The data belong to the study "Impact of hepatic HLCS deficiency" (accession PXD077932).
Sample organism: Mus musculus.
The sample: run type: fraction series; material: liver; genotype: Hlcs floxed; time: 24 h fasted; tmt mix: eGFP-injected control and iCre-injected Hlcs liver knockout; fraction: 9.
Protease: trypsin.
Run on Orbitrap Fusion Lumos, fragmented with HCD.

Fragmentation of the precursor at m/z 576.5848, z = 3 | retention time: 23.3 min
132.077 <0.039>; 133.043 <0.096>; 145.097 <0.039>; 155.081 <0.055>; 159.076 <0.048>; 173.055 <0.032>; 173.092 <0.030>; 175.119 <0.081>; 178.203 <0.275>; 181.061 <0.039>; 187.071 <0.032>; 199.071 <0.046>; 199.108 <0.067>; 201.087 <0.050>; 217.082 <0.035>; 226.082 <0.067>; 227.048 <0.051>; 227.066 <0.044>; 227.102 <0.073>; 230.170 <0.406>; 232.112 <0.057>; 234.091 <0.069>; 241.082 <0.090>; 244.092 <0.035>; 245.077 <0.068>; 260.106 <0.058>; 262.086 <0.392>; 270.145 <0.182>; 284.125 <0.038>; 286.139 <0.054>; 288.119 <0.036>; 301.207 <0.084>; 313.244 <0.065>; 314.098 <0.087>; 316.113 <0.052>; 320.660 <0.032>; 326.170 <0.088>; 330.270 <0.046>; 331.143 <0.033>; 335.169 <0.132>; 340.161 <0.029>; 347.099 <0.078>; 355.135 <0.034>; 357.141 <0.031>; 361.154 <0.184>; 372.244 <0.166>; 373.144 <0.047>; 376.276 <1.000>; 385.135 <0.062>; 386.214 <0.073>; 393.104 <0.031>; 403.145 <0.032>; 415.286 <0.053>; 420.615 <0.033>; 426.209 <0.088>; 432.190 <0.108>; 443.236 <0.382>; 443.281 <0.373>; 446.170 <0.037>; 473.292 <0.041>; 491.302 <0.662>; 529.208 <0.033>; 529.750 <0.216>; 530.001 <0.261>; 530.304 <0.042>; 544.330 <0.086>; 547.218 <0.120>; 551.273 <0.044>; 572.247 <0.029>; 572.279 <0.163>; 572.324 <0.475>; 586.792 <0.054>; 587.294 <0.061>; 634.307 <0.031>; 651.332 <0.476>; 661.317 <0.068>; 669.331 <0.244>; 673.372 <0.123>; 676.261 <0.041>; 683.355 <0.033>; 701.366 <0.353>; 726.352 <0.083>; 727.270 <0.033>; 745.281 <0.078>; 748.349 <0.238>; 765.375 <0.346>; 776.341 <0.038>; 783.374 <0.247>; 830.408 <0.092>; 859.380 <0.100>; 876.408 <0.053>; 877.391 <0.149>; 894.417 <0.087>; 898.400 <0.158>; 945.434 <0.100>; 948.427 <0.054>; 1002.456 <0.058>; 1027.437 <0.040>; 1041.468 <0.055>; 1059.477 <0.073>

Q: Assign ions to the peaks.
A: 376.276 [y1 +K[+229.1629]]; 491.302 [y2 +D]; 651.332 [y3 +C[+57.0215]]; 326.170 [y3(2+)]; 765.375 [y4 +N]; 894.417 [y5 +E]; 262.086 [b2 +TC[+57.0215]]; 361.154 [b3 +V]; 432.190 [b4 +A]; 547.218 [b5 +D]; 676.261 [b6 +E]; 473.292 [y2-H2O]; 634.307 [y3-NH3]; 748.349 [y4-NH3]; 876.408 [y5-H2O]; 877.391 [y5-NH3]; 948.427 [y6-NH3]; 529.208 [b5-H2O]; 745.281 [b7-H2O]; 234.091 [a2]; 286.139 [int(VAD)]; 288.119 [int(ESA)]; 316.113 [int(ADE)]; 331.143 [int(C[+57.0215]VA)]; 403.145 [int(ADES)]; 446.170 [int(C[+57.0215]VAD)]; 133.043 [imm(C(cam))]; 230.170 [cleaved tag]

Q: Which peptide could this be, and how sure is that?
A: TC[+57.0215]VADESAENC[+57.0215]DK[+229.1629] 0.99

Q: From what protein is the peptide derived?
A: Albumin (ALB, P02768, Homo sapiens), residues 76 to 88.